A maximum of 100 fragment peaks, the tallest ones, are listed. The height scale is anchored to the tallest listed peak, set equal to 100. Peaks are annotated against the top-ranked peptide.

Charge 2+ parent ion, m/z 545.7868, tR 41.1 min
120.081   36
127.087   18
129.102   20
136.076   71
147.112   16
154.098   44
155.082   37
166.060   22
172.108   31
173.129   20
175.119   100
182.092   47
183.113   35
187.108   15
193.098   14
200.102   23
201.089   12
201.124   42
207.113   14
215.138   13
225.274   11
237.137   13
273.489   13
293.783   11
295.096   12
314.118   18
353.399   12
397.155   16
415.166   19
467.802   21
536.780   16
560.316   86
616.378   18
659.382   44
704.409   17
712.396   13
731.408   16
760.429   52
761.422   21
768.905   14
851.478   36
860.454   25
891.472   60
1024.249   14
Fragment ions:
175.119 y1
560.316 y5
659.382 y6
760.429 y7
891.472 y8
200.102 b2
182.092 b2-18
314.118 b3-17
415.166 b4-17
172.108 a2
536.780 parent-18(2+)
173.129 int(TV-28)
183.113 int(TV-18)
187.108 int(VS)
201.124 int(TV)
Leading candidate: QAMTVSLQGR
Match confidence: very strong
Modifications: none
Calculated monoisotopic mass: 1089.5601 Da
Cleavages seen: 5 of 9
Organism: Salpingoeca rosetta
Precursor neutral mass: 1089.559 Da
Order taken from the database: Q1-A2, S6-G9

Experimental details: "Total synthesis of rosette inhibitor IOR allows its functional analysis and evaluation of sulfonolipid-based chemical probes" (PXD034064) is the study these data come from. The digestion used trypsin.